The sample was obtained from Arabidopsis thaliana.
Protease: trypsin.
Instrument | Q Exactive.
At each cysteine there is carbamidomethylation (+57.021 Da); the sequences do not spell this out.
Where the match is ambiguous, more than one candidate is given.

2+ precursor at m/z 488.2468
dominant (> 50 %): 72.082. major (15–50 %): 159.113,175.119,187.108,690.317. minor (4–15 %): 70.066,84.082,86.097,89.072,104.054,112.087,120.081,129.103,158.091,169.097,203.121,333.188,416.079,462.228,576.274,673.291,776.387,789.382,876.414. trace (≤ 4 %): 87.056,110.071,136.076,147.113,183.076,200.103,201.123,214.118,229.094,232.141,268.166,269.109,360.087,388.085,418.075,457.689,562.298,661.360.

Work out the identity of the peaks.
| m/z | ion |
|---|---|
| 72.082 | Imm-V |
| 87.056 | Imm-N |
| 112.087 | Imm-R-NH3 |
| 158.091 | y1-NH3 |
| 159.113 | a2 |
| 169.097 | b2-H2O |
| 175.119 | y1 |
| 187.108 | b2 |
| 214.118 | internal VN |
| 229.094 | internal NN |
| 232.141 | y2 |
| 268.166 | b3-H2O |
| 333.188 | y3 |
| 462.228 | y4 |
| 576.274 | y5 |
| 673.291 | y6-NH3 |
| 690.317 | y6 |
| 789.382 | y7 |
| 876.414 | y8 |

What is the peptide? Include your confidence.
VSVNNETGR [confident, 99%]

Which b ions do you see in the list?
b2.

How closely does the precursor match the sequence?
Computed m/z 488.2463, giving +0.9 ppm error.